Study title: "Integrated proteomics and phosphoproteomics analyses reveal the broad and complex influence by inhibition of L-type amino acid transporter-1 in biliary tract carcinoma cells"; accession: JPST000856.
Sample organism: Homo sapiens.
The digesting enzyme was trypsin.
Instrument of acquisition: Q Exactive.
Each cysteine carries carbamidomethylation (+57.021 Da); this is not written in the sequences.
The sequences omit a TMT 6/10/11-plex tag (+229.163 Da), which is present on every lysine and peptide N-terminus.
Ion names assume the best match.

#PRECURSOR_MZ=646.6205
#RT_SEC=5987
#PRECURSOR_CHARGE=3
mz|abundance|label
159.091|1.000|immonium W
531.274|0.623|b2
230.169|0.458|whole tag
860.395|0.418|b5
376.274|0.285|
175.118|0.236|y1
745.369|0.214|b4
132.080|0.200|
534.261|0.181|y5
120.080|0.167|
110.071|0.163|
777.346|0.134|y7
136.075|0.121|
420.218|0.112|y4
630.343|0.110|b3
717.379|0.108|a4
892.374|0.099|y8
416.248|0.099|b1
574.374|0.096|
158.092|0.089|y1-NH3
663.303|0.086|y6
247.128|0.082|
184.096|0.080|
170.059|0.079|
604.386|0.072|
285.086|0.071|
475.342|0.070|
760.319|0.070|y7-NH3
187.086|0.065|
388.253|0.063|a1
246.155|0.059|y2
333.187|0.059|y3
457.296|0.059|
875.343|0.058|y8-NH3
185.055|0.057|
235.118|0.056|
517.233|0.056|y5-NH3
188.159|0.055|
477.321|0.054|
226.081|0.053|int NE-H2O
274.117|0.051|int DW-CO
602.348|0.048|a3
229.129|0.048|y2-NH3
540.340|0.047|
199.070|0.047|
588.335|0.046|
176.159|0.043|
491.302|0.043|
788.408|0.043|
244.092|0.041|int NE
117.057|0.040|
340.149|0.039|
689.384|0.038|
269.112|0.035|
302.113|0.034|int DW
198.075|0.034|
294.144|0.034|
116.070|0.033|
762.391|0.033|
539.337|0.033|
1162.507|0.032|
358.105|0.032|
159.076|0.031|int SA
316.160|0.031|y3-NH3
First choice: WDVDDWDNENSSAR
Est. probability: 99%
Chemical formula: C79[13C]4H117N22[15N]O31
Theoretical neutral mass: 1936.8390 Da
Precursor error: +0.3 ppm
Explained intensity: 65%
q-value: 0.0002
Protein match: Spectrin beta chain, non-erythrocytic 1 (SPTBN1, Q01082)
Residues: 25-38
Species: Homo sapiens
Observed mass: 1936.840 Da
Residues the ladder does not order: none